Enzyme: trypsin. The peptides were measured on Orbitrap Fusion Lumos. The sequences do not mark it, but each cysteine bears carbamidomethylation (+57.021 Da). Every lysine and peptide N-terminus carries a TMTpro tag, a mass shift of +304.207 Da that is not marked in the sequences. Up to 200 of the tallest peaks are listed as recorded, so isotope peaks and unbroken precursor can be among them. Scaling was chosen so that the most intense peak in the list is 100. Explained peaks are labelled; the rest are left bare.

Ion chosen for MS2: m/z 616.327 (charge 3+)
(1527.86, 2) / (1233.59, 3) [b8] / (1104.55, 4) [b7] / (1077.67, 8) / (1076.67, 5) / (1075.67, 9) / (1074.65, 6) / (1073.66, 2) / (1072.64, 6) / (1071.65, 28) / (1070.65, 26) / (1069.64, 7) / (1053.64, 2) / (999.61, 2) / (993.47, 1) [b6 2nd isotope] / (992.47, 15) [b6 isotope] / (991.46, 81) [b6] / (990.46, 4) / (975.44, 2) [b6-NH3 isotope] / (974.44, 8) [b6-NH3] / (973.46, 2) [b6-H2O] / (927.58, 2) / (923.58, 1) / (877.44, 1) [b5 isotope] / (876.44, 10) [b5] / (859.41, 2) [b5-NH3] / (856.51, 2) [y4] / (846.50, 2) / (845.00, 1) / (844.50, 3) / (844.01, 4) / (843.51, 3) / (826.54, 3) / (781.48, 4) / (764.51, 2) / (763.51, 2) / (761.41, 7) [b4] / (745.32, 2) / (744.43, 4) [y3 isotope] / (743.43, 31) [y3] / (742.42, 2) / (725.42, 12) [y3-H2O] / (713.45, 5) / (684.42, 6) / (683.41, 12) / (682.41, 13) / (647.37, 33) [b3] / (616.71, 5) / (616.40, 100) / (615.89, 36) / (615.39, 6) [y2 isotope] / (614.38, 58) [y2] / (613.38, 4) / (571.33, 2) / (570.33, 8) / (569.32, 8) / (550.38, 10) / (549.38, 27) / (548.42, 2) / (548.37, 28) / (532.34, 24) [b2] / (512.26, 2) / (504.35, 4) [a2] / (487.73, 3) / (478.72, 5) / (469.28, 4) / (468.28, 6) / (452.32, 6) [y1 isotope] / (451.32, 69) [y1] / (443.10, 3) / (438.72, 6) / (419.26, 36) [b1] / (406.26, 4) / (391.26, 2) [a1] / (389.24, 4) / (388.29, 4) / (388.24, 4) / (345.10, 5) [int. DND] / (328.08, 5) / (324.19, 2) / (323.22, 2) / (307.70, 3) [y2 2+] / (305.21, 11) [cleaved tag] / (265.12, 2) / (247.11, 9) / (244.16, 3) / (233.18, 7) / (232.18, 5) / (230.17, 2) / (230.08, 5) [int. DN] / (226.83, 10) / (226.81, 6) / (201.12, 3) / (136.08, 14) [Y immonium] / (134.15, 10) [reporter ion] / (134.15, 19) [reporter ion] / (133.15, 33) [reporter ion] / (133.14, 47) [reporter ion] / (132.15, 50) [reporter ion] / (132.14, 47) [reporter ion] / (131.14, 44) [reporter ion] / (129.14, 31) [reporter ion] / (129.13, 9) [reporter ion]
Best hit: NLDNDDIEYK [firm]
Mods: only the fixed ones
Monoisotopic mass: 1845.9606 Da
Explained intensity: 60%
Bonds covered: 9 of 9
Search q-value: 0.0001
Stretches of unproven order: none